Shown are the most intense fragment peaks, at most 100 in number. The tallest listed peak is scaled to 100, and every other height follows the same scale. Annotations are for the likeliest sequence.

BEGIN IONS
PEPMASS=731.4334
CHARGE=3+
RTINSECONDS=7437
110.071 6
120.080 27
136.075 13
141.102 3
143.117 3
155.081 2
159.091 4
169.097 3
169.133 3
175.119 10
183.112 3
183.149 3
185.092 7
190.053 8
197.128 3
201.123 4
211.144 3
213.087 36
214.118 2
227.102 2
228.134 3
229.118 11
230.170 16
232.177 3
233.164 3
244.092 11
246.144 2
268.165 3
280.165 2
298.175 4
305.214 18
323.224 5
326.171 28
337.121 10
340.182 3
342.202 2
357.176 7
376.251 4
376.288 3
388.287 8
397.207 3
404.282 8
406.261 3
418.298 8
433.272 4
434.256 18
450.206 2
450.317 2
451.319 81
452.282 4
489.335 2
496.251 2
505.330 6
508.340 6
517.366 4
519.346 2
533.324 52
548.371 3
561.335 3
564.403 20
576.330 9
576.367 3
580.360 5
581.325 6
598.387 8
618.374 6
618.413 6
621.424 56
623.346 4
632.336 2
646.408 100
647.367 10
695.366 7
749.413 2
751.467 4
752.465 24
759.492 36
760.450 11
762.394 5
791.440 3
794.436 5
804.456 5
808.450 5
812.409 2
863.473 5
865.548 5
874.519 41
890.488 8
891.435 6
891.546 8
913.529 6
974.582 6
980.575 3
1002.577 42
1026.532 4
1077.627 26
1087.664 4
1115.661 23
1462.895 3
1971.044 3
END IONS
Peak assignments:
451.319  y1
564.403  y2
621.424  y3
752.465  y4
865.548  y5
980.575  y6
1077.627  y7
434.256  b1
533.324  b2
646.408  b3
759.492  b4
874.519  b5
1002.577  b6
1115.661  b7
406.261  a1
505.330  a2
618.413  a3
974.582  a6
1087.664  a7
183.149  LP-CO internal
185.092  PD-CO internal
201.123  ID-CO internal
211.144  LP internal
213.087  PD internal
229.118  ID internal
244.092  DQ internal
326.171  LPD internal
342.202  IID internal
357.176  IDQ internal
305.214  tag ion
Leading candidate: (+304.21)-EVIIDQLPDLMGLK(+304.21)
Conf.: 99%
Intensity explained: 65%; Bond coverage: 13 of 13; Measured neutral mass: 2191.278 Da; Order not fixed by the main ion series: none

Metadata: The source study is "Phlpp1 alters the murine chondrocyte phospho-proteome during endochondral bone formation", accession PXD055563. organism=Mus musculus. Sample details: material: chondrocytes; extract: total protein (unenriched); fraction: 09. enzyme=trypsin. Source instrument: Orbitrap Fusion Lumos.